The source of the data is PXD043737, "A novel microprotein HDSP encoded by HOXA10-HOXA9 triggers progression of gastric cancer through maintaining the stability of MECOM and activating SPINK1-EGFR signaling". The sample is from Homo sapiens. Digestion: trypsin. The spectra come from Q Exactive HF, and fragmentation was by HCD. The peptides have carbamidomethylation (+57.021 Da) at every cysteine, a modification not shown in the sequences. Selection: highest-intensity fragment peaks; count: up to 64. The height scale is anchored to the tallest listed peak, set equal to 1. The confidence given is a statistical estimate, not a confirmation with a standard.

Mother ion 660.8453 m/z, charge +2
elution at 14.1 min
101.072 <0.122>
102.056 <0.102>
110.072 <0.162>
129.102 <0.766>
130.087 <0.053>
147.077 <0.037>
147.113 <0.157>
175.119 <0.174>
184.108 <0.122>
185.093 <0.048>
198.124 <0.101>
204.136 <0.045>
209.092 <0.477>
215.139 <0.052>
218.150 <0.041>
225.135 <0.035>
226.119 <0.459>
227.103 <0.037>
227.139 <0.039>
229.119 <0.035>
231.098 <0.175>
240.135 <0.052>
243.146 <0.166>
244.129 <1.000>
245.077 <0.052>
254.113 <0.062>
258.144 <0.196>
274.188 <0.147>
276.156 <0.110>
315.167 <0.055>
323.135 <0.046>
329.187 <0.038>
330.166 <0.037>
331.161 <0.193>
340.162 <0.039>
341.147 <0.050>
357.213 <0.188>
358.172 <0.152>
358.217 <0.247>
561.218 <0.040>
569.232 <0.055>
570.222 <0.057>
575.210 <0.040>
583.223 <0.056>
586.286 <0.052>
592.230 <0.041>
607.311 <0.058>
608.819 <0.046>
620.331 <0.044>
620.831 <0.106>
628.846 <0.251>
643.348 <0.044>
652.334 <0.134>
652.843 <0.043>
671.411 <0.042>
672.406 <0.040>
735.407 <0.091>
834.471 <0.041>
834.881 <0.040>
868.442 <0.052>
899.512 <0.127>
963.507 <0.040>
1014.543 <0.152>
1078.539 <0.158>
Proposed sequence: NKDEVKAM[+15.9949]IEK
Certainty: 99%
Formula: C55H97N15O20S
Calculated mass: 1319.6755 Da
Share of listed intensity explained: 44%
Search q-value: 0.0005
Source protein: Poly [ADP-ribose] polymerase 1 (PARP1, P09874)
Protein positions: 404-414
Organism: Homo sapiens
Measured neutral mass: 1319.676 Da
Ions assigned:
| m/z | ion |
|---|---|
| 102.056 | imm. E |
| 129.102 | y1-18 |
| 130.087 | y1-17 |
| 147.113 | y1 |
| 225.135 | b2-18 |
| 226.119 | b2-17 |
| 243.146 | b2 |
| 258.144 | y2-18 |
| 276.156 | y2 |
| 340.162 | b3-18 |
| 341.147 | b3-17 |
| 357.213 | EVK internal |
| 358.172 | b3 |
| 586.286 | b5 |
| 607.311 | y5 |
| 628.846 | parent-64^2+ |
| 652.334 | parent-17^2+ |
| 671.411 | y6-64 |
| 735.407 | y6 |
| 834.471 | y7 |
| 963.507 | y8 |
| 1014.543 | y9-64 |
| 1078.539 | y9 |